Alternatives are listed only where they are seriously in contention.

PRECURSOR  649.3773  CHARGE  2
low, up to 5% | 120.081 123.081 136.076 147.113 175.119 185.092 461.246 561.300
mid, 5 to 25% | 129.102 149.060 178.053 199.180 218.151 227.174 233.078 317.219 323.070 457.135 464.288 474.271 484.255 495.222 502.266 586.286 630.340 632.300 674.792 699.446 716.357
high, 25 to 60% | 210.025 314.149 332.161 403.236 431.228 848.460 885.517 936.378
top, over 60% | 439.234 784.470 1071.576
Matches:
1. LLADTPLLTGQR, 90%
PTMs: none
Backbone bonds with an ion: 5 of 11
From protein: H(+)-transporting two-sector ATPase (CHLRE_10g461050v5, A8I164)
Position in protein: 214-225
Observed mass: 1296.740 Da
Order not shown by the fragments: A3-D4, P6-L8, T9-Q11
Ion assignments: 784.470 y7, 1071.576 y10, 885.517 y8, 199.180 a2, 227.174 b2, 461.246 y4, 175.119 y1

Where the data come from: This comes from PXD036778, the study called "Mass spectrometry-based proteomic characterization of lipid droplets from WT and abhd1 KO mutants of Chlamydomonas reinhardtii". The sample derives from Chlamydomonas reinhardtii. Experimental condition: material: isolated lipid droplets; treatment: nitrogen starvation; genotype: wild type. Proteolysis: trypsin. The mass spectrometer was Q Exactive HF.